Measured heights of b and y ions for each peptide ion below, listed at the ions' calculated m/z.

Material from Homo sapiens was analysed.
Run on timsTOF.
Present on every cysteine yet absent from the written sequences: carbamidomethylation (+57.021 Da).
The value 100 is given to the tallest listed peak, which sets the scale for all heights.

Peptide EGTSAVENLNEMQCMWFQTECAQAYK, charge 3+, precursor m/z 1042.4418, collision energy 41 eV
{381.213, 64} y3
{446.188, 52} b5
{509.272, 68} y4
{545.257, 81} b6
{580.309, 50} y5
{674.299, 60} b7
{740.340, 29} y6
{781.842, 84} y12(2+)
{861.857, 100} y13(2+)
{869.382, 91} y7
{901.426, 41} b9
{970.430, 42} y8
{991.407, 94} y15(2+)
{1015.469, 38} b10
{1098.488, 35} y9
{1112.950, 97} y17(2+)
{1144.512, 27} b11
{1226.513, 37} y19(2+)
{1245.557, 29} y10
{1275.552, 50} b12
{1431.636, 31} y11
{1563.641, 37} b14
{1694.682, 32} b15

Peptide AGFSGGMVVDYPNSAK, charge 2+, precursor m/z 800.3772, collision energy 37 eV
{276.134, 47} b3
{363.166, 34} b4
{420.188, 35} b5
{477.209, 38} b6
{516.278, 100} y5
{608.250, 39} b7
{679.341, 49} y6
{707.318, 50} b8
{794.368, 46} y7
{806.387, 48} b9
{893.436, 41} y8
{921.413, 27} b10
{992.505, 67} y9
{1084.477, 25} b11
{1123.545, 16} y10
{1180.567, 24} y11
{1181.530, 22} b12
{1237.588, 23} y12
{1324.620, 18} y13

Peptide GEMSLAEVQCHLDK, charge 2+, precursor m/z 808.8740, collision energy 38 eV
{262.140, 92} y2
{375.224, 55} y3
{405.144, 26} b4
{512.283, 100} y4
{518.228, 47} b5
{589.265, 68} b6
{672.313, 53} y5
{718.308, 45} b7
{800.372, 69} y6
{817.376, 46} b8
{899.440, 52} y7
{945.435, 26} b9
{1028.483, 39} y8
{1099.520, 36} y9
{1105.465, 32} b10
{1242.524, 21} b11
{1299.636, 84} y11

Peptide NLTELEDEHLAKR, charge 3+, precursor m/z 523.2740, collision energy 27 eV
{374.251, 52} y3
{434.735, 56} y7(2+)
{487.335, 22} y4
{499.257, 40} y8(2+)
{555.799, 55} y9(2+)
{620.320, 81} y10(2+)
{624.394, 55} y5
{670.844, 100} y11(2+)
{727.386, 44} y12(2+)
{753.437, 28} y6
{868.464, 16} y7
{997.506, 20} y8
{1110.590, 26} y9